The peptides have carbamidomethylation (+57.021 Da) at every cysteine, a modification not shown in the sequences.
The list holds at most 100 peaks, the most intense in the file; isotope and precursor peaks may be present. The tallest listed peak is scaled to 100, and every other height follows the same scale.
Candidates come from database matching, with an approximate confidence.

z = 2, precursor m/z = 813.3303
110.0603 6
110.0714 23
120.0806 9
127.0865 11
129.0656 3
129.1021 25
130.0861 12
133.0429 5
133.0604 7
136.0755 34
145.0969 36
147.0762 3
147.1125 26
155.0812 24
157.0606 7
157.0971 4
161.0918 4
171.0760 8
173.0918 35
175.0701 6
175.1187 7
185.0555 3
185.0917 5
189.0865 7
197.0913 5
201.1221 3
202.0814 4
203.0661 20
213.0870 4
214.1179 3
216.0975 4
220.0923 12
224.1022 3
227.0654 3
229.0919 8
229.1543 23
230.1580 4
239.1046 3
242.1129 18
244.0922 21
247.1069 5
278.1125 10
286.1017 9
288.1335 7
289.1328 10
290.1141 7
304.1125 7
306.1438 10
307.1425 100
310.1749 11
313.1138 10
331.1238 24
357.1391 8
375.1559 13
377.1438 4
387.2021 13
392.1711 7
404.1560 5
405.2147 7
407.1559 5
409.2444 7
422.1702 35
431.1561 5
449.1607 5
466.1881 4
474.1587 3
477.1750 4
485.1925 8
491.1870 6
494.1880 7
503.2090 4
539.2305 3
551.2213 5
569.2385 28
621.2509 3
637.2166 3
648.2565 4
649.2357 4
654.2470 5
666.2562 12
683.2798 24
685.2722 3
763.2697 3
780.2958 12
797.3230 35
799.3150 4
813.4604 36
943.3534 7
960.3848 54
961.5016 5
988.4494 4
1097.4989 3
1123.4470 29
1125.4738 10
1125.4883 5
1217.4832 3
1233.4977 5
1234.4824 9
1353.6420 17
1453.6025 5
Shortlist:
1. ATSDQYYNNFDCK (prob. 0.99)
Molecular formula: C69H96N18O26S | Calculated mass: 1624.6464 Da | Matched intensity: 68% | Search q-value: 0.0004 | Stretches of unproven order: A1-T2, S3-Q5
Ion assignments: 307.1425 [y2], 960.3848 [y7], 145.0969 [a2], 173.0918 [b2], 422.1702 [y3], 797.3230 [y6], 136.0755 [imm Y], 1123.4470 [y8], 569.2385 [y4], 147.1125 [y1], 129.1021 [y1-H2O], 683.2798 [y5], 155.0812 [b2-H2O], 331.1238 [SDQ internal], 244.0922 [DQ internal], 203.0661 [SD internal], 242.1129 [b3-H2O], 780.2958 [y6-NH3], 666.2562 [y5-NH3], 130.0861 [y1-NH3], 289.1328 [y2-H2O], 278.1125 [YN internal], 313.1138 [SDQ-H2O internal], 1234.4824 [y9-NH3], 120.0806 [imm F], 286.1017 [TSD-H2O internal], 357.1391 [b4-H2O], 229.0919 [NN internal], 171.0760 [TS-H2O internal], 494.1880 [SDQY internal], 943.3534 [y7-NH3], 189.0865 [TS internal], 290.1141 [y2-NH3], 304.1125 [TSD internal], 175.0701 [SD-CO internal], 491.1870 [NNFD internal], 1233.4977 [y9-H2O], 404.1560 [y3-H2O], 133.0429 [imm C(cam)], 407.1559 [DQY internal], 551.2213 [y4-H2O], 377.1438 [NFD internal], 216.0975 [DQ-CO internal], 503.2090 [b5], 648.2565 [b6-H2O], 161.0918 [TS-CO internal], 185.0555 [SD-H2O internal]

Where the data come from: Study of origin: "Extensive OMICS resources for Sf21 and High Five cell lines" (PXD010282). The study's record names Spodoptera frugiperda and Trichoplusia ni. Sample details: strain: Sf21; material: cells; extract: tryptic peptides, high pH reversed-phase prefractionated; method: MaxQuant Andromeda peak list, HCD FTMS. The peptides result from digestion with trypsin. The peak lists were processed by MaxQuant, which moves fragments of known charge to their 1+ m/z.